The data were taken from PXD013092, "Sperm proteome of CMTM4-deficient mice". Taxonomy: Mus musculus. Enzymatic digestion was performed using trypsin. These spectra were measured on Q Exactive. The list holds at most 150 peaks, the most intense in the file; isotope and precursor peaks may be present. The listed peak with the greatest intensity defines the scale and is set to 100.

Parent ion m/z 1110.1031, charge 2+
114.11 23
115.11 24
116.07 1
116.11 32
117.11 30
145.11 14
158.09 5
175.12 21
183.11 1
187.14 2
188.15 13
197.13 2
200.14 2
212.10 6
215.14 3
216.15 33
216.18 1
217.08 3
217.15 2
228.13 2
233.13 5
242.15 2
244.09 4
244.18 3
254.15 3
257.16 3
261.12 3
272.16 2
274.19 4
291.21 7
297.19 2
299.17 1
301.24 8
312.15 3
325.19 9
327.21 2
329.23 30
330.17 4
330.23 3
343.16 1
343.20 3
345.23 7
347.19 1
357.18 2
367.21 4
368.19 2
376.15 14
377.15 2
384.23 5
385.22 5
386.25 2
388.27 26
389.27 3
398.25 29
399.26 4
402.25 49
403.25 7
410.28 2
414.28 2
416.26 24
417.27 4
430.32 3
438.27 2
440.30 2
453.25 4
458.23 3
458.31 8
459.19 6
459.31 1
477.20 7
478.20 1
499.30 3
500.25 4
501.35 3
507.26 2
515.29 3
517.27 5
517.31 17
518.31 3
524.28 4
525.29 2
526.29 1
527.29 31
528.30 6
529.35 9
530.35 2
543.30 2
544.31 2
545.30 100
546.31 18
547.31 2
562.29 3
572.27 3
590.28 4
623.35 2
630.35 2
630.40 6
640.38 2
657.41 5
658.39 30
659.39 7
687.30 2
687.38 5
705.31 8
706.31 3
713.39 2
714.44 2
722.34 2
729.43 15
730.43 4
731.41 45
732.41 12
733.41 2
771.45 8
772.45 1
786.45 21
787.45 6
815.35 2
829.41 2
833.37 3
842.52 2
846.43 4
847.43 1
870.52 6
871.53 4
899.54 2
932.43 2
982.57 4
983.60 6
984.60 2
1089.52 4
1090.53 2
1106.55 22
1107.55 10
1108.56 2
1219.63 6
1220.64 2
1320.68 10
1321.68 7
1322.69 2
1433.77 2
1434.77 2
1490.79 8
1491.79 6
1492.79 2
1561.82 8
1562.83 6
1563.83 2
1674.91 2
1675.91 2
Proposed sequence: [iTRAQ4plex]-ALSEIAGITLPYDTLDQVR
Confidence in the match: firm, 99%
Modifications: an iTRAQ 4-plex tag on the N-terminus
Mass error: -2.3 ppm
Intensity explained: 84%
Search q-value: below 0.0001
Protein match: NADH-ubiquinone oxidoreductase 75 kDa subunit, mitochondrial (Ndufs1, Q91VD9)
Position in protein: 625-643
Neutral mass: 2218.192 Da
Order not shown by the fragments: P11-Y12
Marked peaks: tag reporter at 114.11, tag reporter at 115.11, tag reporter at 116.11, tag reporter at 117.11, cleaved tag at 145.11, y1-NH3 at 158.09, y1 at 175.12, IT-CO internal at 187.14, a1 at 188.15, IT-H2O internal at 197.13, QV-CO internal at 200.14, IT internal at 215.14, b1 at 216.15, SE internal at 217.08, b1 iso1 at 217.15, QV internal at 228.13, PY-CO internal at 233.13, IAG internal at 242.15, DQ internal at 244.09, GIT-H2O internal at 254.15, y2-NH3 at 257.16, PY internal at 261.12, GIT internal at 272.16, y2 at 274.19, a2 at 301.24, LSE-H2O internal at 312.15, b2 at 329.23, LSE internal at 330.17, b2 iso1 at 330.23, DQV internal at 343.16, AGIT internal at 343.20, LDQ internal at 357.18, PYD internal at 376.15, PYD internal iso1 at 377.15, y3-H2O at 384.23, y3-NH3 at 385.22, a3 at 388.27, a3 iso1 at 389.27, b3-H2O at 398.25, b3-H2O iso1 at 399.26, y3 at 402.25, y3 iso1 at 403.25, b3 at 416.26, b3 iso1 at 417.27, TLDQ internal at 458.23, PYDT internal at 477.20, PYDT internal iso1 at 478.20, y4-NH3 at 500.25, y4 at 517.27, a4 at 517.31, a4 iso1 at 518.31, b4-H2O at 527.29, b4-H2O iso1 at 528.30, b4 at 545.30, b4 iso1 at 546.31, b4 iso2 at 547.31, PYDTL internal at 590.28, y5 at 630.35, b5-H2O at 640.38, b5 at 658.39, b5 iso1 at 659.39, PYDTLD internal at 705.31, PYDTLD internal iso1 at 706.31, y6-H2O at 713.39, b6 at 729.43, b6 iso1 at 730.43, y6 at 731.41, y6 iso1 at 732.41, y6 iso2 at 733.41, b7 at 786.45, b7 iso1 at 787.45, y7-NH3 at 829.41, y7 at 846.43, y7 iso1 at 847.43, b8 at 899.54, b9-H2O at 982.57, y9-NH3 at 1089.52, y9-NH3 iso1 at 1090.53, y9 at 1106.55, y9 iso1 at 1107.55, y9 iso2 at 1108.56, y10 at 1219.63, y10 iso1 at 1220.64, y11 at 1320.68, y11 iso1 at 1321.68, y11 iso2 at 1322.69, y12 at 1433.77, y12 iso1 at 1434.77, y13 at 1490.79, y13 iso1 at 1491.79, y13 iso2 at 1492.79, y14 at 1561.82, y14 iso1 at 1562.83, y14 iso2 at 1563.83, y15 at 1674.91, y15 iso1 at 1675.91